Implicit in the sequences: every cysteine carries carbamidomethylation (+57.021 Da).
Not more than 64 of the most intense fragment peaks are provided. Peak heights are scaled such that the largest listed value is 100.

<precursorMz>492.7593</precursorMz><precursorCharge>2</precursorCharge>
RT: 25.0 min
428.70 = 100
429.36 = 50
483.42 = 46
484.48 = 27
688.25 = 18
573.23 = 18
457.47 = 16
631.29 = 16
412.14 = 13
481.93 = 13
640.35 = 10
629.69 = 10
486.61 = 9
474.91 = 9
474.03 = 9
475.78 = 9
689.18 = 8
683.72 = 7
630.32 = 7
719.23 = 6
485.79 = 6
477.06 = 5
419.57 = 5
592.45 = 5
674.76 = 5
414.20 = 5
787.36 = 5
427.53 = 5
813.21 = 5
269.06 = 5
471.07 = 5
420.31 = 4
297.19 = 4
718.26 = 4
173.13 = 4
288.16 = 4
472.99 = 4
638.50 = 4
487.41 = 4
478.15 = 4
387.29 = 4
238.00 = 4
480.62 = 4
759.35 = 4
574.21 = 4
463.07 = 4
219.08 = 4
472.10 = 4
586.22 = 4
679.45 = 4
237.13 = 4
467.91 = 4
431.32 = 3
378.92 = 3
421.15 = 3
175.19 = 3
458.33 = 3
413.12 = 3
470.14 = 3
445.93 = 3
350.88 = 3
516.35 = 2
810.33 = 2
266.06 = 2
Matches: {"AGPADGEVIR": 0.99}
Mods: none
Calculated mass: 983.5036 Da
Intensity explained: 44%
Measured neutral mass: 983.504 Da
Interpreted peaks:
- 175.19: y1
- 269.06: a4
- 288.16: y2
- 297.19: b4
- 387.29: y3
- 412.14: b5
- 413.12: b5 13C
- 428.70: y8^2
- 457.47: y9^2
- 483.42: prec-18^2
- 516.35: y4
- 573.23: y5
- 574.21: y5 13C
- 688.25: y6
- 689.18: y6 13C
- 759.35: y7
- 810.33: b9

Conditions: For digestion, trypsin was used. Fragmented using CID. Fragment tolerance: 0.5 m/z.